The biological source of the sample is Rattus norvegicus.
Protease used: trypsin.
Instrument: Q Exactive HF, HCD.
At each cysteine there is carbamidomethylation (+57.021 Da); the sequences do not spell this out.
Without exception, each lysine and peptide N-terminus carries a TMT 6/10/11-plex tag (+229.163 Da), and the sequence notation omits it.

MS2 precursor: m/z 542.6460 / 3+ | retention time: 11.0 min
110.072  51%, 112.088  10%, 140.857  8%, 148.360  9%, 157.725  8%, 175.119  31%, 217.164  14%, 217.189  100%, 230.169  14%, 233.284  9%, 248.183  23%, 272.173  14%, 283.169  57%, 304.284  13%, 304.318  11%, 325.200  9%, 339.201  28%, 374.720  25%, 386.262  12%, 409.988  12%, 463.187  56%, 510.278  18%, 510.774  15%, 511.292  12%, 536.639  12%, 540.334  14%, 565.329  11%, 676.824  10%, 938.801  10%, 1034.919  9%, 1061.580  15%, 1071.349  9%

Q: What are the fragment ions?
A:
* 175.119 = y1
* 272.173 = y2
* 565.329 = y4
* 283.169 = y4++
* 386.262 = b2
* 540.334 = b4
* 339.201 = b5++
* 374.720 = b6++
* 536.639 = parent-H2O+++
* 110.072 = Imm-H
* 112.088 = Imm-R-NH3
* 230.169 = intact tag

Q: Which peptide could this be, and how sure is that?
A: GVPGHAVVDHRPR
Estimated confidence: 99%